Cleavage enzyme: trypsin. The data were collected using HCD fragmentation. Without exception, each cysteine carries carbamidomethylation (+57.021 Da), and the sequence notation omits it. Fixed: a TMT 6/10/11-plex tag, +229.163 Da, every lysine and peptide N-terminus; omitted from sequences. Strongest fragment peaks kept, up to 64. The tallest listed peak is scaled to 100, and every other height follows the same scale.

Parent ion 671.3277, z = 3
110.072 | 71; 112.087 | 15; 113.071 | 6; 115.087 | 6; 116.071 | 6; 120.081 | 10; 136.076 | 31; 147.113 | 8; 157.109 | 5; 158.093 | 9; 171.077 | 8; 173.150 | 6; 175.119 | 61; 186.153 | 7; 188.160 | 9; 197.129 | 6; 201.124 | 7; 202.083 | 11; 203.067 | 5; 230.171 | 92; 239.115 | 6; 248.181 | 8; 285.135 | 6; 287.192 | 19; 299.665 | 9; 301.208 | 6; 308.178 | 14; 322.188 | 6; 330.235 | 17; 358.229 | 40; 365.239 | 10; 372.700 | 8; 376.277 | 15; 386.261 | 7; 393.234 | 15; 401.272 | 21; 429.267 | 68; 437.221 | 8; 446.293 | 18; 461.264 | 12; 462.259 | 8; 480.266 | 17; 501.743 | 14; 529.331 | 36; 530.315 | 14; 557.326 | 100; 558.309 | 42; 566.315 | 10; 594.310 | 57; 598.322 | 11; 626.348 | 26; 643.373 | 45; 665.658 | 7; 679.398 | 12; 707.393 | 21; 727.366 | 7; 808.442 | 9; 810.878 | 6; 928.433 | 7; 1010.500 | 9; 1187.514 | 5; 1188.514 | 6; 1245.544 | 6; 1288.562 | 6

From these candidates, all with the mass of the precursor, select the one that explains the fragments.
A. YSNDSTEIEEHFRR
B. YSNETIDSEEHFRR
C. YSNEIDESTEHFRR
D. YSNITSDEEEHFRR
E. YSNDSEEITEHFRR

(D)

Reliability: 99%
Peaks accounted for: y1 at 175.12, y4^2+ at 308.18, y5^2+ at 372.70, y6^2+ at 437.22, y7^2+ at 501.74, b1 at 393.23, b2 at 480.27, b3 at 594.31, b4 at 707.39, b5 at 808.44, b7 at 1010.50, y1-H2O at 157.11, y1-NH3 at 158.09, y3-NH3 at 461.26, y4-NH3 at 598.32, y4-NH3^2+ at 299.67, y5-NH3 at 727.37, y9-NH3 at 1187.51, y10-NH3 at 1288.56, b2-H2O at 462.26, a1 at 365.24, a3 at 566.32, a4 at 679.40, precursor-NH3^3+ at 665.66, imm. H at 110.07, imm. R-NH3 at 112.09, imm. F at 120.08, imm. Y at 136.08, tag ion at 230.17, y9-NH3 13C at 1188.51